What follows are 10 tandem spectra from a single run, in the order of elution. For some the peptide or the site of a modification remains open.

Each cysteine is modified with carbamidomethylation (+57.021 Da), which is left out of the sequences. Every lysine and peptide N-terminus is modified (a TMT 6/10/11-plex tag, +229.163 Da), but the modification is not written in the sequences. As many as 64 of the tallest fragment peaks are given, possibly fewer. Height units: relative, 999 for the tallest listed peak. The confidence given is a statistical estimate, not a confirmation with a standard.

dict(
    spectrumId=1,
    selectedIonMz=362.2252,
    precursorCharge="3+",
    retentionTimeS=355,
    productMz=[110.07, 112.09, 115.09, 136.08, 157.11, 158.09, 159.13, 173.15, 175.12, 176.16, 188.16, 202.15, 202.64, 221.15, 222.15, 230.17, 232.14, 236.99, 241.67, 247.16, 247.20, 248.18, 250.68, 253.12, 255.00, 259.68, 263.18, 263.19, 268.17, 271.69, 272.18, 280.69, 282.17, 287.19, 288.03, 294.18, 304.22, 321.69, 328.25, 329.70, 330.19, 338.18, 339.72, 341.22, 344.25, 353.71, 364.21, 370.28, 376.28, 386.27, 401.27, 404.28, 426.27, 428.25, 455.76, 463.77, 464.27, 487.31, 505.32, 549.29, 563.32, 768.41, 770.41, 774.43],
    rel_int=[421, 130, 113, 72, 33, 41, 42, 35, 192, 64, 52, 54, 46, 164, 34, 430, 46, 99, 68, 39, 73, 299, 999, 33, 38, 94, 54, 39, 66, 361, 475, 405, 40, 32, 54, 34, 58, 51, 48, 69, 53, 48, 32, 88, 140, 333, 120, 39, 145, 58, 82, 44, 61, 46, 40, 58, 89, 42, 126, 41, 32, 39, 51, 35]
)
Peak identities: no assignments
Suggested sequence: no peptide assigned

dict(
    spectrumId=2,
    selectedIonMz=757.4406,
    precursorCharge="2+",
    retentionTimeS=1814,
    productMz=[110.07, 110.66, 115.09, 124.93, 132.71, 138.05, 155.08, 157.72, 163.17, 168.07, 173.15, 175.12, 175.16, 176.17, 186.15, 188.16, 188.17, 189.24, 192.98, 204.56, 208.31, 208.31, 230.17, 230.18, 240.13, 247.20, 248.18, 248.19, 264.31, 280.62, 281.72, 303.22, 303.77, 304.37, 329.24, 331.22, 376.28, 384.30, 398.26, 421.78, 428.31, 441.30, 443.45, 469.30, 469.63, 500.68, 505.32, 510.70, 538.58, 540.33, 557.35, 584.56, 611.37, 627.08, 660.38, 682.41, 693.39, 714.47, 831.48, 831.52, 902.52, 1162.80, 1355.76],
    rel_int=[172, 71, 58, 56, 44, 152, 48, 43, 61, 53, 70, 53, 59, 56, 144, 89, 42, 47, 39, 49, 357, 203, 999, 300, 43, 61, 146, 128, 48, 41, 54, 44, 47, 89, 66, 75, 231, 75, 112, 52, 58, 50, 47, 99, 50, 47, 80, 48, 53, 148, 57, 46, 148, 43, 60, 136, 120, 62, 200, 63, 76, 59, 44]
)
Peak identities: no assignments
Suggested sequence: no peptide assigned

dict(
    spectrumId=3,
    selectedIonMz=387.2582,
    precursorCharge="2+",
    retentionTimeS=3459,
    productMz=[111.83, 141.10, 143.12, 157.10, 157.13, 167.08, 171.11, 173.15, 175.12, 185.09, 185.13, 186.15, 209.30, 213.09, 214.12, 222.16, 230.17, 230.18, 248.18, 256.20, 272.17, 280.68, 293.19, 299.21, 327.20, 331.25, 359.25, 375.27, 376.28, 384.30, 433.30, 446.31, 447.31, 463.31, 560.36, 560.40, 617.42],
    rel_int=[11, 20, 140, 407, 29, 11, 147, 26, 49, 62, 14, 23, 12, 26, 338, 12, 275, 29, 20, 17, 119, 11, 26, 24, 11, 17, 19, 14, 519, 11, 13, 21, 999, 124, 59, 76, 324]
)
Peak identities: no assignments
Suggested sequence: no reliable match

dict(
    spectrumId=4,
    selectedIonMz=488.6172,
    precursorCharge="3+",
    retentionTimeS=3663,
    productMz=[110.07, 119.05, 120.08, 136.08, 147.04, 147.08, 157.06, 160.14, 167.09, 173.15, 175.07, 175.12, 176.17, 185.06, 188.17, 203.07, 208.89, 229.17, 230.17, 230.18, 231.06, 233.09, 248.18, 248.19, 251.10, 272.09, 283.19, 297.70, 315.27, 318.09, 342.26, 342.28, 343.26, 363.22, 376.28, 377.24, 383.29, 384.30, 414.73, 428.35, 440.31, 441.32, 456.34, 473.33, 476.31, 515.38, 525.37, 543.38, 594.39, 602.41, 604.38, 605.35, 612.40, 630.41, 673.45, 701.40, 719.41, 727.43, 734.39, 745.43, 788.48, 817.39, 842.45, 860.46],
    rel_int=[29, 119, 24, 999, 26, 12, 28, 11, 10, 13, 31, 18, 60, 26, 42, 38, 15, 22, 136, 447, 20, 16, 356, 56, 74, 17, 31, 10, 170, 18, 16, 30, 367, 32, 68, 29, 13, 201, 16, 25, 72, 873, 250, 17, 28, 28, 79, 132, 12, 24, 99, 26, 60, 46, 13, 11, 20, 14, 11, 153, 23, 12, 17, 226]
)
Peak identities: no assignments
Suggested sequence: no peptide assigned

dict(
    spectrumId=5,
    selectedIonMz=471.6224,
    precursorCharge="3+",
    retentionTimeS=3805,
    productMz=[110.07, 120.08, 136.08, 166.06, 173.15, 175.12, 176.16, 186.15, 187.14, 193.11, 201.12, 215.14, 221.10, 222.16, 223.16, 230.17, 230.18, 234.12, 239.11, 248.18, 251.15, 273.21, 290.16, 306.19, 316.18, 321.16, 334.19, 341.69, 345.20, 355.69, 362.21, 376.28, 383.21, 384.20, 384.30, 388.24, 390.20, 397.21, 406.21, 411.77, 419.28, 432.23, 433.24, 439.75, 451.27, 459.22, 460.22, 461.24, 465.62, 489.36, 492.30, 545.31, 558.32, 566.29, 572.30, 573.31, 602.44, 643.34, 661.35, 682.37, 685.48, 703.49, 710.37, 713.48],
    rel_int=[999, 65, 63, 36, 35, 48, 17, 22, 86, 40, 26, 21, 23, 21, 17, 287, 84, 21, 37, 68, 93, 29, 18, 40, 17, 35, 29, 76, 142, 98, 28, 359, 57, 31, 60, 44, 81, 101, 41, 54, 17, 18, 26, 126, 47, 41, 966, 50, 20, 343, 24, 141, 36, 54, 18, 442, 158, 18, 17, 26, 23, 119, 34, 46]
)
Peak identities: no assignments
Suggested sequence: unassigned

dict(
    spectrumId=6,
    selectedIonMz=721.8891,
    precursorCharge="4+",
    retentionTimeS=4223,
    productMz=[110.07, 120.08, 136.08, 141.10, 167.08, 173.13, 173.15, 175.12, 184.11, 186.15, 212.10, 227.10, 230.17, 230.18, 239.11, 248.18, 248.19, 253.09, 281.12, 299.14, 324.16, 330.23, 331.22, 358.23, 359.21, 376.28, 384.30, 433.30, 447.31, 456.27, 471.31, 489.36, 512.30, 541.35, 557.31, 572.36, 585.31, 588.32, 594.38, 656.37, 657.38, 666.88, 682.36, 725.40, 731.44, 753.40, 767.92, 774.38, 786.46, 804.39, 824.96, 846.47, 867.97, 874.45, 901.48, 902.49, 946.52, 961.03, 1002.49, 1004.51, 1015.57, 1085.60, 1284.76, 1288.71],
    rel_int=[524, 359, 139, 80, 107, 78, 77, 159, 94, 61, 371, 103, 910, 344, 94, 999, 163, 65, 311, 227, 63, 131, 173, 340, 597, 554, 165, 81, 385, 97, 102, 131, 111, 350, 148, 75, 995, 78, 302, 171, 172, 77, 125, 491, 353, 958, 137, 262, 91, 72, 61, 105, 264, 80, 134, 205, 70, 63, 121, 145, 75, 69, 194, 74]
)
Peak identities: no assignments
Suggested sequence: unknown

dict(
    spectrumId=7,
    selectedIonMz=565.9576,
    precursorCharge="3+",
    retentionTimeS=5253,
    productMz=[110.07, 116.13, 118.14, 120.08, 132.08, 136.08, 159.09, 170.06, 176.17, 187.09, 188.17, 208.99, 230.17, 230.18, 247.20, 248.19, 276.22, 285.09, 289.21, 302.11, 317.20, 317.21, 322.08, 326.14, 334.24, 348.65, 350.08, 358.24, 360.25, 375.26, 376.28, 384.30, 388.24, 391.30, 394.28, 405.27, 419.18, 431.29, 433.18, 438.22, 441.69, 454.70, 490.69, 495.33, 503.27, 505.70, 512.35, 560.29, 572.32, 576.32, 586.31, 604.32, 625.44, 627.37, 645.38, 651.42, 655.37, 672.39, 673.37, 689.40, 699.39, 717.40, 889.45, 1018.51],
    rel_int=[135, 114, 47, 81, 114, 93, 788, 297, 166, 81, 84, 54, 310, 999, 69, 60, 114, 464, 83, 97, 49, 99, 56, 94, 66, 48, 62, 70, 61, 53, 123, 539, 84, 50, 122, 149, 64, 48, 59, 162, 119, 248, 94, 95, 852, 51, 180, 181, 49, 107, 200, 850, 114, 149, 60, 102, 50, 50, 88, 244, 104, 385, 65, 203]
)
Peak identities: no assignments
Suggested sequence: unidentified

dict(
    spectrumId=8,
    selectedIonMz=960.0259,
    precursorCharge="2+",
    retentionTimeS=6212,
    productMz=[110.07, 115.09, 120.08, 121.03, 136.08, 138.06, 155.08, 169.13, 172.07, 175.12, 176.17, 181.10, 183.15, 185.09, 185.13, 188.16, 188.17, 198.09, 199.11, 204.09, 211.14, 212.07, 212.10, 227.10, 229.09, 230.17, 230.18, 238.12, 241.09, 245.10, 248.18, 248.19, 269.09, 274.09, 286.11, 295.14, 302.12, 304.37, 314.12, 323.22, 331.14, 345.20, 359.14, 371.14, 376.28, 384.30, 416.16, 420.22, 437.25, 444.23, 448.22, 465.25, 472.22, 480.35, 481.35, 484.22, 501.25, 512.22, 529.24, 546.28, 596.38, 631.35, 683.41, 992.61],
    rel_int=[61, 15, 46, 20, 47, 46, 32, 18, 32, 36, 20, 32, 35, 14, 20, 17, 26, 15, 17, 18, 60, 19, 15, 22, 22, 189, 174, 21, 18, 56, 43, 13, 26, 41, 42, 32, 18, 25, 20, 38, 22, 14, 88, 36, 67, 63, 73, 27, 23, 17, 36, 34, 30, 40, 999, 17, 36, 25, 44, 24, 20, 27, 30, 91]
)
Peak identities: no assignments
Suggested sequence: no reliable match

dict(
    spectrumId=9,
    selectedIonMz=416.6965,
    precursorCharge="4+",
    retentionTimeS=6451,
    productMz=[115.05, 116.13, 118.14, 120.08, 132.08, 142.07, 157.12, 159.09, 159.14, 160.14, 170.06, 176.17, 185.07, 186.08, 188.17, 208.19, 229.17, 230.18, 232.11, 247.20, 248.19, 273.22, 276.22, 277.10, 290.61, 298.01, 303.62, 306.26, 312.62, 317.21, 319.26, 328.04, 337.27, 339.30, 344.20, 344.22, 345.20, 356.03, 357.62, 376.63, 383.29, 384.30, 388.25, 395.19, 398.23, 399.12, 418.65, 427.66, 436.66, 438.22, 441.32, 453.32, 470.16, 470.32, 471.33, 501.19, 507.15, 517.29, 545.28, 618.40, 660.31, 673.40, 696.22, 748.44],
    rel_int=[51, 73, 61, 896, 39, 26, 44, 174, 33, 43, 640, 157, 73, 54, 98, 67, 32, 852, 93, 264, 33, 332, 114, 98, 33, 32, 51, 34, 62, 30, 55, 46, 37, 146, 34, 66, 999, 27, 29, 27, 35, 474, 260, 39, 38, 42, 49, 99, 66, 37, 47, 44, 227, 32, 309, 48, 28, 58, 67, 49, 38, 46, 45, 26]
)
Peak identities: no assignments
Suggested sequence: no peptide assigned

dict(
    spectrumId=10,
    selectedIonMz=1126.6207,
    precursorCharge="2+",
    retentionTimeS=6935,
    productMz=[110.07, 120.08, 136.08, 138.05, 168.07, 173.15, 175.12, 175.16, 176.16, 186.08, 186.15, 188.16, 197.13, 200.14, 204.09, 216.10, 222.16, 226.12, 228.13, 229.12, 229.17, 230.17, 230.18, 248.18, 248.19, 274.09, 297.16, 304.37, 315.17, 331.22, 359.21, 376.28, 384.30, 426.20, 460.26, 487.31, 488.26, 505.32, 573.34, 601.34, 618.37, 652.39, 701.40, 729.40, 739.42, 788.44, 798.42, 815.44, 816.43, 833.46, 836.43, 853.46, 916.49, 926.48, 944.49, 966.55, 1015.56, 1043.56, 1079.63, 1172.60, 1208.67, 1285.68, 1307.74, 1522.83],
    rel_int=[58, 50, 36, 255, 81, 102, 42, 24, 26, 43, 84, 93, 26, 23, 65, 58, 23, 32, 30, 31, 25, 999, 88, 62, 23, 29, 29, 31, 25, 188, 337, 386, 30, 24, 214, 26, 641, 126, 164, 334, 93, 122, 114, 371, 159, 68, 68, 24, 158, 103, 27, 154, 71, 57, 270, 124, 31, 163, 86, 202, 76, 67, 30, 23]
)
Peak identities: no assignments
Suggested sequence: unidentified

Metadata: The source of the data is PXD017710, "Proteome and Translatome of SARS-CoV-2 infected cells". Biological source: Homo sapiens. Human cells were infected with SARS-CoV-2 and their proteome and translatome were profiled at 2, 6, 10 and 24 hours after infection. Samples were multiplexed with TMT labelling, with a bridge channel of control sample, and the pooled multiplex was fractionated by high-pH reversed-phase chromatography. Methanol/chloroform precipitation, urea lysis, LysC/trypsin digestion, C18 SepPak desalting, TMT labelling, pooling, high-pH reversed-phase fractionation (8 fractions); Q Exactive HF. Sample details: run type: fraction series; material: cells; fraction: 4. Digested with trypsin. Acquisition: HCD on Q Exactive HF.